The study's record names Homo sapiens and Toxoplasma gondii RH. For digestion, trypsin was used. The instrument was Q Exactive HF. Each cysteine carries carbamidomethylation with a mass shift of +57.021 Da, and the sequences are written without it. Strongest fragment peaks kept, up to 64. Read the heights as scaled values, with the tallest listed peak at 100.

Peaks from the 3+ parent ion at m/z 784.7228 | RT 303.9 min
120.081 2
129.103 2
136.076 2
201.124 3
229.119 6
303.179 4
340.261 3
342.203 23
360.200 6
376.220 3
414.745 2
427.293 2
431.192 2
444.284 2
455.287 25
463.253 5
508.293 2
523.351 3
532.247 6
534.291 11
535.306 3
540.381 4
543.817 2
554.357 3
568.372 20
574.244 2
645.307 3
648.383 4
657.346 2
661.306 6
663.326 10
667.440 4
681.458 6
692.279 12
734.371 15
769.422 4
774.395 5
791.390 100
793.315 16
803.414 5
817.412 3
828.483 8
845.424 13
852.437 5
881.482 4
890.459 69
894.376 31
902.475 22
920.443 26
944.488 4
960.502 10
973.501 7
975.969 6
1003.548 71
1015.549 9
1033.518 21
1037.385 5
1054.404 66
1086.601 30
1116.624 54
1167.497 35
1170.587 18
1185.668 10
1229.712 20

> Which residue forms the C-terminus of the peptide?
R = arginine.

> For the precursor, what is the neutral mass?
Take the m/z, subtract 1.00728, multiply what remains by 3, and you get 2351.147 Da.

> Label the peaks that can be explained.
120.08 = immonium F | 303.18 = y2 | 360.20 = y3 | 431.19 = internal-PDFA | 508.29 = b9^2 | 532.25 = y5 | 661.31 = internal-PDFAMV | 692.28 = y6 | 793.32 = y7 | 803.41 = b7 | 894.38 = y8 | 902.48 = b8 | 1015.55 = b9 | 1037.39 = y9-NH3 | 1054.40 = y9 | 1086.60 = b10 | 1167.50 = y10 | 1185.67 = b11

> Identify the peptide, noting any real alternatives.
IKPDFAMVLAVLCTTCGDGQR
Conf.: firm, 99%

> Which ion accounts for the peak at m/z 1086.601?
mz=1086.601; ion=b10; description=the first 10 residues (IKPDFAMVLA), charge 1+